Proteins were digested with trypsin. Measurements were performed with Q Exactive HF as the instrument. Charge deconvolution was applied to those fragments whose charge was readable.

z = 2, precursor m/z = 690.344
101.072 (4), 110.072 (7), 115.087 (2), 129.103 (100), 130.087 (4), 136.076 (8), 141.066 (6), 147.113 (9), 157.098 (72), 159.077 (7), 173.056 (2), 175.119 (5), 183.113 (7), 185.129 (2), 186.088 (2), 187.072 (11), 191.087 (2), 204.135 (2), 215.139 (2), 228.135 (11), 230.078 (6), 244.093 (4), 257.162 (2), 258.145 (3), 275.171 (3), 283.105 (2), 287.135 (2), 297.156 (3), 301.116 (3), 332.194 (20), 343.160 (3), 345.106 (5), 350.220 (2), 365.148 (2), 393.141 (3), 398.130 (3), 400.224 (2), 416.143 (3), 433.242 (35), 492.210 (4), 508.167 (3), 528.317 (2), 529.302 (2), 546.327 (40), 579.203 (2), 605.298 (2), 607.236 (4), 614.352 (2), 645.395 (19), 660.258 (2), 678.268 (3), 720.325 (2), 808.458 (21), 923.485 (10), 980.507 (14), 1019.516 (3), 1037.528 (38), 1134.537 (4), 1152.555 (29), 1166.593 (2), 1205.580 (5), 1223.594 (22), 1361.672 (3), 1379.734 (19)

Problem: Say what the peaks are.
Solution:
y1+	147.11
y2+	275.17
y3+	332.19
y4+	433.24
y5+	546.33
y6+	645.40
y7+	808.46
y8+	923.49
y9+	980.51
y10+	1037.53
y11+	1152.56
y12+	1223.59
b2+	157.10
b3+	228.14
b4+	343.16
y1-NH3+	130.09
y2-H2O+	257.16
y2-NH3+	258.15
y5-H2O+	528.32
y5-NH3+	529.30
y10-H2O+	1019.52
y11-H2O+	1134.54
y12-H2O+	1205.58
a2+	129.10
int TG-H2O	141.07
int TG	159.08
int DG	173.06
int GQ	186.09
int AD	187.07
int LT	215.14
int DGG	230.08
int ADG	244.09
int TGQ	287.14
int ADGG	301.12
int DGGD	345.11
int GGDY	393.14
Imm-Q	101.07
Imm-Y	136.08

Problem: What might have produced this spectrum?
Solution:
- GVADGGDYVLTGQK | firm

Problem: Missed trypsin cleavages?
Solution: The peptide contains none.